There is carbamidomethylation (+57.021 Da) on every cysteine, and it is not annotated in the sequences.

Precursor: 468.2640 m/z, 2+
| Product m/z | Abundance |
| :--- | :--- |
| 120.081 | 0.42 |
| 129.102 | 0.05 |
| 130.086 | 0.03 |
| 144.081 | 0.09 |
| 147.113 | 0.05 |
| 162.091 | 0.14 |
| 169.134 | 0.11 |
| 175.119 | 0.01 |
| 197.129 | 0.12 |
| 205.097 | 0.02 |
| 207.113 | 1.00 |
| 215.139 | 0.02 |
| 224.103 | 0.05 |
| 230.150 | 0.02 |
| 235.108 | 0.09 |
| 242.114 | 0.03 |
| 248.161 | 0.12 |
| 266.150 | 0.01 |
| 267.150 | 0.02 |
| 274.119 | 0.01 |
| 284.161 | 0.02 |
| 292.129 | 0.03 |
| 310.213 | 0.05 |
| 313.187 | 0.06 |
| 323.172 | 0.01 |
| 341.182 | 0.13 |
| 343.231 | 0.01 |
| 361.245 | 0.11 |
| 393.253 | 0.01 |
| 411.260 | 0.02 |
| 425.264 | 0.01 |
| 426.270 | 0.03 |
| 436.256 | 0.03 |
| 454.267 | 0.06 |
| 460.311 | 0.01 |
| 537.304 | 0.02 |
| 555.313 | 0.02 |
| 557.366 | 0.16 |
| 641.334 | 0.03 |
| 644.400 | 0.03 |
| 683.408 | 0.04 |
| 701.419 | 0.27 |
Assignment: SFGSPVITK
Assignment confidence: 0.99
Modified residues: none; Theoretical neutral mass: 934.5124 Da; Precursor mass error: +1.1 ppm; Bond coverage: 7 of 8; Precursor neutral mass: 934.513 Da
Ion assignments: 120.08 F immonium | 129.10 y1-H2O | 130.09 y1-NH3 | 147.11 y1 | 169.13 int(PV-CO) | 197.13 int(PV) | 205.10 int(FG) | 207.11 a2 | 215.14 int(IT) | 224.10 int(GSP-H2O) | 230.15 y2-H2O | 235.11 b2 | 242.11 int(GSP) | 248.16 y2 | 266.15 int(SPV-H2O) | 274.12 b3-H2O | 284.16 int(SPV) | 292.13 b3 | 310.21 int(PVI) | 341.18 int(GSPV) | 343.23 y3-H2O | 361.25 y3 | 411.26 int(PVIT) | 460.31 y4 | 557.37 y5 | 644.40 y6 | 683.41 y7-H2O | 701.42 y7

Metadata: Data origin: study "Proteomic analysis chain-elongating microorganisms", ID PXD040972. Sample details: organism: Clostridium kluyveri-dominated enrichment culture; material: cell pellet; medium: mineral medium. Digestion was done with trypsin. Mass spectrometer Q Exactive, fragmentation HCD.